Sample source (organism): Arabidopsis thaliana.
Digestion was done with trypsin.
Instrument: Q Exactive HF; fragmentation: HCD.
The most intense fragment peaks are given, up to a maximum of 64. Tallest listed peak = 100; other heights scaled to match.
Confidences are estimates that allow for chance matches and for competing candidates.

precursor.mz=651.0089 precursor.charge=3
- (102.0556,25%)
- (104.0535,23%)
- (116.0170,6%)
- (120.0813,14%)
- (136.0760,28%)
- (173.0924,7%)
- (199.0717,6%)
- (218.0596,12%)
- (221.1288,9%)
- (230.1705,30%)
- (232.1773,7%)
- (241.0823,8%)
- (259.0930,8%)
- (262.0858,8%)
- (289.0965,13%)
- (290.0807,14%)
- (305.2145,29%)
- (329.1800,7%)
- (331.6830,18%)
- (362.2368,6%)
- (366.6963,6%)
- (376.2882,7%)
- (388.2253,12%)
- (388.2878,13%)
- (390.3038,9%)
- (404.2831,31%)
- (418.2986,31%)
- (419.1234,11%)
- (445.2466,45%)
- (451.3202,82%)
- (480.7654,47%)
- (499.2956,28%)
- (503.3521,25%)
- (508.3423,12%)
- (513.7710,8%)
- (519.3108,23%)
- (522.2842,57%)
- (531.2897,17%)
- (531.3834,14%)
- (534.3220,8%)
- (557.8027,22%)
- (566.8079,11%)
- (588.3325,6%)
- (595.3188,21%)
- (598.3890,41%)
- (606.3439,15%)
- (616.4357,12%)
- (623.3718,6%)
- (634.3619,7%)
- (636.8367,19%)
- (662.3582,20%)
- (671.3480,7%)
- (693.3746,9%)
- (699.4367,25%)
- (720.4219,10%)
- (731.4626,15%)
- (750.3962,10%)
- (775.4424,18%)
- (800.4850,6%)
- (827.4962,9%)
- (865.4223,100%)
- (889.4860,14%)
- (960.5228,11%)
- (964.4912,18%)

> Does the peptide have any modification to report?
Yes (a TMTpro tag on the N-terminus, carbamidomethylation on C8 and a TMTpro tag on K13).

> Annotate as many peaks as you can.
* 451.32 = y1 +K(tmtpro)
* 598.39 = y2 +F
* 699.44 = y3 +T
* 827.50 = y5 +GA
* 404.28 = b1 +(tmtpro)-V
* 519.31 = b2 +D
* 606.34 = b3 +S
* 693.37 = b4 +S
* 750.40 = b5 +G
* 865.42 = b6 +D
* 964.49 = b7 +V
* 588.33 = b3-H2O
* 376.29 = a1
* 289.10 = int C(cam)GA
* 120.08 = Imm-F
* 305.21 = cleaved tag

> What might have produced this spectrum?
(tmtpro)-VDSSGDVC(cam)GATFK(tmtpro)
Reliability: very strong, 99%

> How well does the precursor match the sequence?
The expected m/z is 651.0077, making the error +1.8 ppm.

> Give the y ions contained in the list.
y1, y2, y3 and y5.

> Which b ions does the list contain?
b1, b2, b3, b4, b5, b6 and b7.